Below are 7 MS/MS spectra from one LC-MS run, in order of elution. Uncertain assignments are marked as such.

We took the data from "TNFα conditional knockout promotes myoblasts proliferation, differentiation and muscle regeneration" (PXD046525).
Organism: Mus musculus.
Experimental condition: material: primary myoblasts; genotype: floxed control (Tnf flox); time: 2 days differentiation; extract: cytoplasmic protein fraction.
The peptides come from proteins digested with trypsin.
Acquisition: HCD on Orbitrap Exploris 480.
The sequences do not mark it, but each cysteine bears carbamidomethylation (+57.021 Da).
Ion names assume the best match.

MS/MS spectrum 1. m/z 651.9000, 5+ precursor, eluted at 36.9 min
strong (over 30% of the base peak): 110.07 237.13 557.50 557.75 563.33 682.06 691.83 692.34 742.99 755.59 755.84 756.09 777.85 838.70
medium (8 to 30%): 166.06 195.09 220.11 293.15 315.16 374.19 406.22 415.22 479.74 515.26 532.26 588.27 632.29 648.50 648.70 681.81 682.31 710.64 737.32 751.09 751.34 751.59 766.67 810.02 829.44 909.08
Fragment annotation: y19^3+ 742.99; b2 237.13; imm(H) 110.07; y22^3+ 838.70; y11^2+ 691.83; y5 563.33; y13^2+ 777.85; b8^2+ 415.22; y18^3+ 710.64; b5 532.26; b9^2+ 479.74; y15^3+ 588.27; y20^3+ 766.67; b3 374.19; b6^2+ 315.16; parent-NH3^5+ 648.50; b8 829.44; b10^2+ 515.26; internal-HG 195.09; parent-NH3^5+ iso1 648.70; b8-H2O^2+ 406.22
Best candidate: VHHGTPLSEAPHDDAHGN(deam)FQYDHEAFLGR (prob. 0.85); alternatively anything else (prob. 0.15)
Formula: C143H199N43O46; Calculated monoisotopic mass: 3254.4554 Da; Explained intensity: 52%; Bonds covered: 13 of 28; Neutral mass: 3254.464 Da

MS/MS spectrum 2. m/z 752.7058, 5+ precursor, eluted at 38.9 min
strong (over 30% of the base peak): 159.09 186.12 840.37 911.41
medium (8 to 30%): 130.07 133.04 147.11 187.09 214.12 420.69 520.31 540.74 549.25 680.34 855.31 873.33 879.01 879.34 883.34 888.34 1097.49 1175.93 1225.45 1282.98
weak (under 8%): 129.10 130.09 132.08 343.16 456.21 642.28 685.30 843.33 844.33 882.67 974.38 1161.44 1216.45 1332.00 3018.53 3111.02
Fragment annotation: imm(W) 159.09; a2 186.12; y6 840.37; y7 911.41; b2 214.12; y5 680.34; y4 520.31; y8^2+ 549.25; y8 1097.49; y8-NH3^2+ 540.74; imm(C(cam)) 133.04; y6^2+ 420.69; b23^3+ 888.34; y1 147.11; b22^3+ 855.31; b8 883.34; b3 343.16; y7^2+ 456.21; b23^2+ 1332.00; y1-NH3 130.09; y1-H2O 129.10
Best candidate: NVECGEGHFCHDNQTCCKDSAGVWACCPYLK (prob. 0.90)
Formula: C154H227N47O52S6; Calculated monoisotopic mass: 3758.4887 Da; Explained intensity: 73%; Bonds covered: 10 of 30; Neutral mass: 3758.493 Da

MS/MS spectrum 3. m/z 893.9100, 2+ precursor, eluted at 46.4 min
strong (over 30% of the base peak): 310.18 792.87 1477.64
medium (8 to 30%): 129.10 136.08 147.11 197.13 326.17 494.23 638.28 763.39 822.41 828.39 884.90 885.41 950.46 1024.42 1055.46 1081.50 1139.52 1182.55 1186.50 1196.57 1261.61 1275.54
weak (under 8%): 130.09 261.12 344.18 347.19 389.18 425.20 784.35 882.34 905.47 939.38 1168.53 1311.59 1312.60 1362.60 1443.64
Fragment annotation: y15^2+ 792.87; y2 310.18; b15 1477.64; y12 1196.57; y1 147.11; parent-H2O^2+ iso1 885.41; y16^2+ 828.39; b10 1024.42; y7 763.39; imm(Y) 136.08; y1-H2O 129.10; parent-H2O^2+ 884.90; y11 1139.52; internal-PYQ 389.18; b8 882.34; b14 1362.60; y3 425.20; y15-NH3^2+ 784.35; internal-PY 261.12; y9 905.47; y1-NH3 130.09
Best candidate: MAPYQGPDAAPGALDYK plus a sodium ion in place of a proton (+21.982 Da), site not determined (prob. 0.90)
Neutral mass: 1785.805 Da

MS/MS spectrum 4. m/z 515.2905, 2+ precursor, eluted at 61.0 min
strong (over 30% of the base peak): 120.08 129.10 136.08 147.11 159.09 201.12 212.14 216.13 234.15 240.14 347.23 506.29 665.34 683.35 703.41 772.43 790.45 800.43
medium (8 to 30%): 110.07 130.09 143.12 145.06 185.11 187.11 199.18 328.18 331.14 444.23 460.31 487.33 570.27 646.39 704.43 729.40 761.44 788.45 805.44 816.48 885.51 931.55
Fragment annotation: y2 234.15; y1-H2O 129.10; y1 147.11; y3 347.23; y7 772.43; b3-H2O 240.14; b7 683.35; parent-H2O^2+ 506.29; imm(W) 159.09; internal-SL 201.12; y2-H2O 216.13; b7-H2O 665.34; b6 570.27; y4 460.31; y1-NH3 130.09; b2 145.06; y5 646.39; y8 885.51
Best candidate: GSLS(-h2o)GWILSK (prob. 0.85); alternatively anything else (prob. 0.15)
Formula: C48H76N12O13; Calculated monoisotopic mass: 1028.5655 Da; Explained intensity: 51%; Bonds covered: 7 of 9; Neutral mass: 1028.566 Da

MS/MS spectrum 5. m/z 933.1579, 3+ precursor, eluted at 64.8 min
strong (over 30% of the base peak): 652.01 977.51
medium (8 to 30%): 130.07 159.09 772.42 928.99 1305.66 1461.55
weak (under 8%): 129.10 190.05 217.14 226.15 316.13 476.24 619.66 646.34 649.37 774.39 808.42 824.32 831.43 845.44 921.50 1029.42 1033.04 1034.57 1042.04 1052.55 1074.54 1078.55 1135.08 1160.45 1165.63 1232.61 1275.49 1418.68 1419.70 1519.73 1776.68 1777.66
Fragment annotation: a2 217.14; y9 1074.54; b9 1052.55; y11 1232.61; y1-H2O 129.10; y14 1519.73; y13 1418.68; y7 845.44; y4 476.24; b10 1165.63
Best candidate: MIPKPEEINLLTGESATQQQIEAEK (prob. 0.90)
Formula: C120H201N31O43S; Calculated monoisotopic mass: 2796.4215 Da; Explained intensity: 13%; Bonds covered: 8 of 24; Neutral mass: 2796.452 Da

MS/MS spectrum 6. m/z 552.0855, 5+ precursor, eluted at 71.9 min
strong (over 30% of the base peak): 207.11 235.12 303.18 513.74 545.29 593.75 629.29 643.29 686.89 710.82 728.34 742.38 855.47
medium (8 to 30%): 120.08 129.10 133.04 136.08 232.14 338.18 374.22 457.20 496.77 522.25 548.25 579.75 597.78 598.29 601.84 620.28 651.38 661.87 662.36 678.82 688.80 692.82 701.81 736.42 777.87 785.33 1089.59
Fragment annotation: y11^2+ 545.29; b9^2+ 593.75; y7 629.29; b10^2+ 643.29; y8 742.38; y14^2+ 686.89; b12^2+ 728.34; internal-PH 235.12; y3 303.18; b8^2+ 513.74; y9 855.47; b11^2+ 692.82; y10^2+ 496.77; b7^2+ 457.20; y11 1089.59; y2 232.14; y12^2+ 601.84; y4 374.22; b13^2+ 777.87; y13^2+ 651.38; y15^2+ 736.42; imm(C(cam)) 133.04; b6 785.33
Best candidate: KTCEEHQLCVVAVLPHILDT(-h2o)GAAGR (prob. 0.55); alternatively KTCEEHQLCVVAVLPHILD(-h2o)TGAAGR (prob. 0.30)
Neutral mass: 2755.391 Da

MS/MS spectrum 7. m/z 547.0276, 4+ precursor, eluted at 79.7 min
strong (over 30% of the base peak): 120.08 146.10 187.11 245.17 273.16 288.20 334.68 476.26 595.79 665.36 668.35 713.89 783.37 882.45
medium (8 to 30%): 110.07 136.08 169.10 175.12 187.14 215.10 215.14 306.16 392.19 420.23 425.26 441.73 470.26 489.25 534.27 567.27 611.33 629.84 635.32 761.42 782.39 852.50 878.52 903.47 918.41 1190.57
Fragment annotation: y7 783.37; a2 245.17; y6 668.35; internal-VD-CO 187.11; b10^2+ 595.79; imm(F) 120.08; y6^2+ 334.68; y8 882.45; b2 273.16; y2 288.20; imm(H) 110.07; b10 1190.57; y7^2+ 392.19; y1 175.12; imm(Y) 136.08; y3 425.26; y5^2+ 306.16; y8^2+ 441.73; b9^2+ 567.27; internal-VD 215.10; b3 420.23; y5 611.33
Best candidate: (+26)-VFFVHEGYQGLVDGGEHIR (prob. 0.90)
Calculated monoisotopic mass: 2184.0752 Da; Explained intensity: 62%; Bonds covered: 11 of 18; Neutral mass: 2184.081 Da